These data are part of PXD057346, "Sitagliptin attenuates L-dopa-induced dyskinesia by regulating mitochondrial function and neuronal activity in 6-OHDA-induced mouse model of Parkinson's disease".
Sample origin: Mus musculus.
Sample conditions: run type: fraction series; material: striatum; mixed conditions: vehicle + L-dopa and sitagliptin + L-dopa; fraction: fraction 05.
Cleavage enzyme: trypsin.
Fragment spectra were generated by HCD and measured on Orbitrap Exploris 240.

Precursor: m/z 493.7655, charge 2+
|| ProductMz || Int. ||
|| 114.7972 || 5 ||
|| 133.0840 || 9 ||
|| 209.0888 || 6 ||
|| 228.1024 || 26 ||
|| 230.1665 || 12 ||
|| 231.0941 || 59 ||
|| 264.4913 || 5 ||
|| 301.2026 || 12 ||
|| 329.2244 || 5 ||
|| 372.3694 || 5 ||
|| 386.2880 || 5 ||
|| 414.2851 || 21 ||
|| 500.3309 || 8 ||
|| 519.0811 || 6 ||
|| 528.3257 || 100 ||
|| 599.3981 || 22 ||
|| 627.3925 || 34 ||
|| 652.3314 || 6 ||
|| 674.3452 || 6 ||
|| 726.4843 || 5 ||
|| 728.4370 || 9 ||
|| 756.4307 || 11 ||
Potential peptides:
1. (tmt)-ALNVEPD | probable
Monoisotopic mass: 985.5283 Da
Precursor mass error: -12.0 ppm
Explained intensity: 78%
From protein: Peroxiredoxin-5, mitochondrial (Prdx5, P99029)
Fragment annotation: [(230.1665, "intact tag"), (231.0941, "y2"), (301.2026, "b1"), (386.2880, "a2"), (414.2851, "b2"), (500.3309, "a3"), (528.3257, "b3"), (599.3981, "a4"), (627.3925, "b4"), (728.4370, "a5"), (756.4307, "b5")]